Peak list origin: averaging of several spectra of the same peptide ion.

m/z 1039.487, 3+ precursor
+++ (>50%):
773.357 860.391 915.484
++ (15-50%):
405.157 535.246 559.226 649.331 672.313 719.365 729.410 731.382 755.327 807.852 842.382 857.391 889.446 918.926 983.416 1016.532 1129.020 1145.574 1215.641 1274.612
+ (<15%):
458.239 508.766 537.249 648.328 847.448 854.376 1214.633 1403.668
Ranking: {"IMC[Carbamidomethyl]PGLTSPGGALDDEVEEETPVAIMAEGK": "90%"}
PTMs: carbamidomethylation on C3 | Elemental formula: C131H214N32O49S3 | Theoretical neutral mass: 3115.4400 Da | Stretches of unproven order: I1-C3, P4-G5, P9-V17, P22-V23, M26-K30
Identified fragments:
ion	m/z
b3	405.157
y9++	458.239
y10++	508.766
y5	535.246
b5	559.226
y6	648.328
b6	672.313
y7	719.365
b7	773.357
b8-H2O	842.382
b8	860.391
y9	915.484
y10	1016.532
y22++	1129.020
y11	1145.574
y12	1274.612
y13	1403.668

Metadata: The origin of the sample is Zea mays. Peptides were fragmented with CID.